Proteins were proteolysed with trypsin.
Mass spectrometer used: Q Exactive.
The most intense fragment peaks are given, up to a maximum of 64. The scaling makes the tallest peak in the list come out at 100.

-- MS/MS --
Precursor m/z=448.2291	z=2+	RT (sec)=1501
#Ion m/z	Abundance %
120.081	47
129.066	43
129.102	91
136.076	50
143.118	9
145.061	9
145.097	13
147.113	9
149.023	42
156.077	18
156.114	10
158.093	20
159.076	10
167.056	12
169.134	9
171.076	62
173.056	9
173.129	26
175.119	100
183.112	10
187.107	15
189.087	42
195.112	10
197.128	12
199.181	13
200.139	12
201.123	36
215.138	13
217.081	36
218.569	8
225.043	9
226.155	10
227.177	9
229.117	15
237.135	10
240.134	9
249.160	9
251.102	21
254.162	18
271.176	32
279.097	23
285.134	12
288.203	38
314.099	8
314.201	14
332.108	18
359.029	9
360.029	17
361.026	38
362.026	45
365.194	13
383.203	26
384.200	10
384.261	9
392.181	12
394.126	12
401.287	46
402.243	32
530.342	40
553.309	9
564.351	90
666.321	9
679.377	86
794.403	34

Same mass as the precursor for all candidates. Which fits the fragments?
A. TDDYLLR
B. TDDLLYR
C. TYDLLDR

Answer: A

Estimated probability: 0.99
Peak assignments: {"y1 +R": 175.119, "y2 +L": 288.203, "y3 +L": 401.287, "y4 +Y": 564.351, "y5 +D": 679.377, "y6 +D": 794.403, "b2 +TD": 217.081, "b3 +D": 332.108, "y1-NH3": 158.093, "y2-NH3": 271.176, "y3-NH3": 384.261, "b3-H2O": 314.099, "a2": 189.087, "internal DYL": 392.181, "internal DDY": 394.126, "immonium Y": 136.076}